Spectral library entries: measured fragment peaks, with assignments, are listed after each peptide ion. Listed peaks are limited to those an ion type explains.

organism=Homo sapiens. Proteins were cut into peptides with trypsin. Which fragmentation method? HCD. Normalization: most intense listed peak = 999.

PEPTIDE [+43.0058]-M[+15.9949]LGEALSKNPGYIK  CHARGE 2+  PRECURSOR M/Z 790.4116
<129.102, 365> = y1-H2O
<130.086, 187> = y1-NH3
<136.076, 330> = imm. Y
<147.113, 435> = y1
<155.081, 44> = PG internal
<157.133, 25> = AL-CO internal
<163.053, 58> = a1
<185.129, 33> = AL internal
<191.048, 999> = b1
<198.121, 34> = SK-H2O internal
<201.086, 37> = EA internal
<216.134, 35> = SK internal
<240.134, 109> = b2-CH4SO
<242.184, 26> = y2-H2O
<258.108, 127> = GEA internal
<260.197, 216> = y2
<297.155, 37> = b3-CH4SO
<300.155, 48> = LGE internal
<304.132, 258> = b2
<318.144, 199> = PGY internal
<361.153, 187> = b3
<371.191, 181> = LGEA internal
<423.259, 96> = y3
<426.196, 28> = b4-CH4SO
<431.230, 45> = PGYI internal
<432.185, 34> = NPGY internal
<480.277, 35> = y4
<490.196, 122> = b4
<545.818, 31> = y10^2
<561.231, 58> = b5
<577.333, 739> = y5
<638.851, 55> = y12^2
<686.880, 35> = y13-NH3^2
<691.379, 205> = y6
<695.388, 40> = y13^2
<758.409, 122> = prec-CH4SO^2
<781.901, 37> = prec-NH3^2
<819.471, 122> = y7
<906.503, 418> = y8
<1019.580, 219> = y9
<1090.627, 190> = y10
<1157.559, 37> = b11
<1219.656, 61> = y11
<1276.687, 154> = y12
Match confidence: near certain, 99%

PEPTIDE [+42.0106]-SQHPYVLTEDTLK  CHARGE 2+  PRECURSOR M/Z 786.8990
<110.071, 580> = imm. H
<129.102, 191> = y1-H2O
<130.086, 92> = y1-NH3
<136.076, 66> = imm. Y
<147.113, 243> = y1
<187.144, 90> = LT-CO internal
<215.139, 45> = LT internal
<230.114, 51> = a2
<233.128, 62> = PY-CO internal
<235.118, 107> = HP internal
<240.098, 291> = b2-H2O
<242.187, 31> = y2-H2O
<258.108, 157> = b2
<260.197, 100> = y2
<261.123, 137> = PY internal
<346.124, 58> = TED internal
<360.191, 206> = PYV internal
<361.244, 84> = y3
<377.156, 197> = b3-H2O
<395.167, 270> = b3
<447.173, 30> = TEDT internal
<459.211, 38> = LTED internal
<473.276, 87> = PYVL internal
<476.271, 71> = y4
<574.327, 47> = PYVLT internal
<589.821, 33> = y10^2
<605.314, 61> = y5
<649.343, 99> = y11-H2O^2
<655.288, 49> = b5
<658.347, 85> = y11^2
<706.361, 152> = y6
<754.351, 91> = b6
<777.893, 64> = prec-H2O^2
<819.444, 170> = y7
<867.434, 80> = b7
<918.513, 136> = y8
<1063.576, 34> = y9-H2O
<1081.577, 168> = y9
<1160.620, 77> = y10-H2O
<1178.630, 999> = y10
<1315.690, 88> = y11
Match confidence: near certain, 99%

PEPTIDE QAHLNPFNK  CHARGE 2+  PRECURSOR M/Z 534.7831
<110.072, 425> = imm. H
<120.081, 158> = imm. F
<129.102, 714> = y1-H2O
<130.086, 255> = y1-NH3
<147.113, 305> = y1
<172.108, 92> = a2
<182.092, 430> = b2-H2O
<183.076, 48> = b2-NH3
<184.108, 40> = NP-CO internal
<200.103, 46> = b2
<212.103, 42> = NP internal
<217.134, 176> = PF-CO internal
<223.155, 118> = HL-CO internal
<243.145, 101> = y2-H2O
<244.129, 228> = y2-NH3
<245.129, 155> = PF internal
<251.150, 244> = HL internal
<261.156, 676> = y2
<273.643, 41> = b5-H2O^2
<319.151, 358> = b3-H2O
<320.135, 793> = b3-NH3
<322.169, 38> = b6-H2O^2
<331.176, 37> = b6^2
<337.162, 159> = b3
<359.171, 251> = NPF internal
<365.193, 311> = HLN internal
<391.201, 37> = y3-NH3
<408.224, 143> = y3
<432.236, 179> = b4-H2O
<433.219, 276> = b4-NH3
<435.235, 123> = y7^2
<436.232, 44> = AHLN internal
<450.249, 42> = b4
<462.247, 39> = HLNP internal
<473.216, 75> = NPFN internal
<487.268, 94> = y4-H2O
<488.253, 134> = y4-NH3
<505.277, 879> = y4
<525.781, 92> = prec-H2O^2
<546.279, 549> = b5-H2O
<547.264, 999> = b5-NH3
<564.288, 209> = b5
<602.295, 112> = y5-NH3
<619.320, 366> = y5
<643.330, 46> = b6-H2O
<644.315, 149> = b6-NH3
<732.404, 350> = y6
<790.401, 78> = b7-H2O
<808.411, 41> = b7
<852.442, 32> = y7-NH3
<869.461, 275> = y7
<904.435, 67> = b8-H2O
<905.432, 134> = b8-NH3
Match confidence: near certain, 99%

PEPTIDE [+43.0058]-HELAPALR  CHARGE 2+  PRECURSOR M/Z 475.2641
<102.055, 37> = imm. E
<110.072, 999> = imm. H
<112.087, 28> = imm. R-NH3
<141.102, 49> = AP-CO internal
<153.077, 269> = a1
<157.109, 11> = y1-H2O
<158.092, 57> = y1-NH3
<169.097, 146> = AP internal
<175.119, 315> = y1
<181.072, 233> = b1
<240.134, 51> = APA internal
<271.176, 62> = y2-NH3
<282.181, 56> = LAP internal
<288.203, 13> = y2
<310.115, 99> = b2
<342.213, 25> = y3-NH3
<353.218, 27> = LAPA internal
<359.241, 15> = y3
<439.266, 133> = y4-NH3
<456.293, 370> = y4
<510.302, 32> = y5-NH3
<527.330, 322> = y5
<640.414, 312> = y6
<751.443, 15> = y7-H2O
<769.456, 227> = y7
Match confidence: near certain, 99%